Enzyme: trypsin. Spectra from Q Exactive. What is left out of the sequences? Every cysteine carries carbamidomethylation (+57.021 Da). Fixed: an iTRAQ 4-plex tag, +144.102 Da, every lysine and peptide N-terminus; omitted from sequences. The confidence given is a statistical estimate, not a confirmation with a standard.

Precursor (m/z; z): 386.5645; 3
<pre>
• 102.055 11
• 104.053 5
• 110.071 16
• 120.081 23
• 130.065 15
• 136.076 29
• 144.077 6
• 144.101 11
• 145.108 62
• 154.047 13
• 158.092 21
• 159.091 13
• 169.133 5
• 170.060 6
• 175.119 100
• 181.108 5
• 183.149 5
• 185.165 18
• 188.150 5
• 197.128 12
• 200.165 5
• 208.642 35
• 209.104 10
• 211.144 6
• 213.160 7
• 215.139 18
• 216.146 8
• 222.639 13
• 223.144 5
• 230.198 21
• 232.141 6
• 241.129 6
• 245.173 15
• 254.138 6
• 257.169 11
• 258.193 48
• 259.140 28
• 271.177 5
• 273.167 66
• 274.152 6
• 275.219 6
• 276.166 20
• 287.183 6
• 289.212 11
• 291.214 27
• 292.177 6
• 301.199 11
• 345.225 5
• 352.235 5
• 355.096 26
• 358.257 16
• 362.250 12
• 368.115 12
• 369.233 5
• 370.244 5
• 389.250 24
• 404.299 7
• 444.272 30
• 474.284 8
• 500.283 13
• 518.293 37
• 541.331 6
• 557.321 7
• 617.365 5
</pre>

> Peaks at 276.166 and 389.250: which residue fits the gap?
Difference 113.084, in line with leucine or isoleucine (L/I) (residue mass 113.084).

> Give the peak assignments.
175.119 → y1 +R
276.166 → y2 +T
389.250 → y3 +I
518.293 → y4 +E
617.365 → y5 +V
258.193 → b1 +L
444.272 → b2 +W
158.092 → y1-NH3
259.140 → y2-NH3
500.283 → y4-H2O
230.198 → a1
102.055 → immonium E
159.091 → immonium W
145.108 → intact tag

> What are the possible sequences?
LWPVEITR, 0.99